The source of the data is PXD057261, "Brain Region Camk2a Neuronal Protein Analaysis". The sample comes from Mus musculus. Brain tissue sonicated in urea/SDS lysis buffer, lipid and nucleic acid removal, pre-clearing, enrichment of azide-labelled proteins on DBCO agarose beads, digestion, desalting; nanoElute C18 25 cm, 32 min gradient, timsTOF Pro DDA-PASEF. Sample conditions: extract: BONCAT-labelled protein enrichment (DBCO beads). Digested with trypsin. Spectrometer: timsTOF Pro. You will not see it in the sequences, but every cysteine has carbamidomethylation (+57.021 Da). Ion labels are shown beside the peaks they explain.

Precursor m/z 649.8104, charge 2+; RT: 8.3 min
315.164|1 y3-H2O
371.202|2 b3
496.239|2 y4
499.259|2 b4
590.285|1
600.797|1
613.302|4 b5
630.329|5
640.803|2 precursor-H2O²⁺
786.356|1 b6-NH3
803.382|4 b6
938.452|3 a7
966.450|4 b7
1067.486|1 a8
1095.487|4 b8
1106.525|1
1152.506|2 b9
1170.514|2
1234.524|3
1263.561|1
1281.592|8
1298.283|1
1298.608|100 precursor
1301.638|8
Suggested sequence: RVDQNW[+3.9949]YEGK
Est. probability: 90%
Competing matches: nothing close
Matched intensity: 81%
Backbone bonds with an ion: 7 of 9
From protein: Sorbin and SH3 domain-containing protein 2 (Sorbs2, Q3UTJ2)
Order not shown by the fragments: R1-D3